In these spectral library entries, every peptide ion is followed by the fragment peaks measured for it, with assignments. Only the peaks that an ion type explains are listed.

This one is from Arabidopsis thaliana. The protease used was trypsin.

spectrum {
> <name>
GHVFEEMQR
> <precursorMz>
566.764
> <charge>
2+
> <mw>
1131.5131
158.0921 <16> (y1-NH3)
167.0921 <181> (a2)
175.1190 <80> (y1)
195.0876 <915> (b2)
237.1351 <19> (HV internal)
260.1072 <14> (MQ internal)
266.1601 <47> (a3)
276.1455 <42> (b3-H2O)
277.1181 <16> (FE internal)
286.1515 <15> (y2-NH3)
294.1554 <274> (b3)
406.1583 <21> (FEE internal)
434.2173 <90> (y3)
538.2571 <28> (y8++)
563.2612 <113> (y4)
692.3019 <165> (y5)
822.3467 <19> (y6-NH3)
839.3708 <999> (y6)
938.4394 <837> (y7)
}
Assignment confidence: 0.99